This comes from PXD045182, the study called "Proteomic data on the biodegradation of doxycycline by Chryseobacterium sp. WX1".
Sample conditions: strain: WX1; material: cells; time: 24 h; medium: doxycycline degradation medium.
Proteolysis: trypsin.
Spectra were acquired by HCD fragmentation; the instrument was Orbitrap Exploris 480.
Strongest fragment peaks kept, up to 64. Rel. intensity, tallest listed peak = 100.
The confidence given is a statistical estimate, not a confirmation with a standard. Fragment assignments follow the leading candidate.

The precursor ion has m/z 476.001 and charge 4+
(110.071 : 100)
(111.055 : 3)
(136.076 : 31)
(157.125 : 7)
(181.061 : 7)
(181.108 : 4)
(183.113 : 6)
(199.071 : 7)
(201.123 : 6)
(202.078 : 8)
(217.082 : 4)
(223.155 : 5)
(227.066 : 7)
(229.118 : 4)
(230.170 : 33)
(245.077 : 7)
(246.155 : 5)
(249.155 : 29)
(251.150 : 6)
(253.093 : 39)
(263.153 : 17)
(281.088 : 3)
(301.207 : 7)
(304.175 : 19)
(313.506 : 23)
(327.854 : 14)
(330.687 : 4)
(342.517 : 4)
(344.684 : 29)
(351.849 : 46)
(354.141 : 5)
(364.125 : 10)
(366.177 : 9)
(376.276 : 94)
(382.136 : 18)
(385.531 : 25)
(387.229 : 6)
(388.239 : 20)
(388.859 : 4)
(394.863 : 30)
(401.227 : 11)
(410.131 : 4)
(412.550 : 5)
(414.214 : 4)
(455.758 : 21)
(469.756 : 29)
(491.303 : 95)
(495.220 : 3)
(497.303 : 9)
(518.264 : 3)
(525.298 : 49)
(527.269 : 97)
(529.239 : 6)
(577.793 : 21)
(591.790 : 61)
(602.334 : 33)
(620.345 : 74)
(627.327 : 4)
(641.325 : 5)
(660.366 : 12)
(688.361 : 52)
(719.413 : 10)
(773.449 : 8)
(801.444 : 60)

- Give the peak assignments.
  110.07	immonium H
136.08	immonium Y
201.12	int EV-28
217.08	int DE-28
223.16	int IH-28
227.07	int DE-18
229.12	int EV
230.17	cleaved tag
245.08	int DE
246.16	y2^2
251.15	int IH
253.09	int HD
263.15	b3^2
301.21	b1
313.51	b6^3
344.68	b4^2
351.85	b7^3
364.13	int HDE-18
366.18	int IHD
376.28	y1
382.14	int HDE
388.24	b2
394.86	b8^3
401.23	b5^2
414.21	int HYI
469.76	b6^2
491.30	y2
495.22	int IHDE
497.30	a3
518.26	b7-18^2
525.30	b3
527.27	b7^2
529.24	int YIHD
591.79	b8^2
602.33	y3-18
620.35	y3
641.33	b9^2
660.37	a4
688.36	b4
719.41	y4
773.45	a5
801.44	b5

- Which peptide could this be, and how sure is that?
  1. [TMT6plex]-ASHYIHDEVEDK[TMT6plex], probability 0.99